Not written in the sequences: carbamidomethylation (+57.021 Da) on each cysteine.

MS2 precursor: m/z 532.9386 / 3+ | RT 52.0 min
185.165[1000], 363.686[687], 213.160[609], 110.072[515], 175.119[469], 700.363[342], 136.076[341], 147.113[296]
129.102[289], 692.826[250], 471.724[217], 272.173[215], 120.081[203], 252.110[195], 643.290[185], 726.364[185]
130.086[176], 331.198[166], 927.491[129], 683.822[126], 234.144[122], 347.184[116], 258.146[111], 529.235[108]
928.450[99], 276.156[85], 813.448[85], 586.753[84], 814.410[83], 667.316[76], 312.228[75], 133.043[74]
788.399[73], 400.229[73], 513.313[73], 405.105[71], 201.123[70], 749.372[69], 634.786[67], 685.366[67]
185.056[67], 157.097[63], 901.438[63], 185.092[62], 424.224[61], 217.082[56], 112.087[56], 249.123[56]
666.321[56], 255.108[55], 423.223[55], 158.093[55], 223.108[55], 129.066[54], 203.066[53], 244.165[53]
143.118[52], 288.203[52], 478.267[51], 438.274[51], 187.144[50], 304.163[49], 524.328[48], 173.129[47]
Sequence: VLVLDDTN[Deamidated]HERER, very strong, 98%
Modifications: deamidation on N8
Elemental formula: C66H109N21O25
Calculated mass: 1595.7903 Da
Mass error: +2.3 ppm
Explained intensity: 51%
Protein match: 2',3'-cyclic-nucleotide 3'-phosphodiesterase (Cnp, P16330)
Location: 117-129
Species: Mus musculus
Stretches of unproven order: T7-N8, H9-R11
Fragment annotation: 185.165 (a2), 363.686 (y5++), 213.160 (b2), 110.072 (imm. H), 175.119 (y1), 692.826 (y11++), 471.724 (y7++), 643.290 (y10++), 726.364 (y5), 683.822 (y11-H2O++), 529.235 (y8++), 586.753 (y9++), 312.228 (b3), 749.372 (y12++), 634.786 (y10-NH3++), 217.082 (DT internal), 112.087 (imm. R-NH3), 158.093 (y1-NH3), 304.163 (y2)

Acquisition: The sample was sourced from Mus musculus. Recorded for this sample: material: whole brain lysate immunoprecipitate; treatment: control IgG IP; extract: gel plug in-gel tryptic digest. Digest: trypsin. Acquisition instrument: Q Exactive Plus.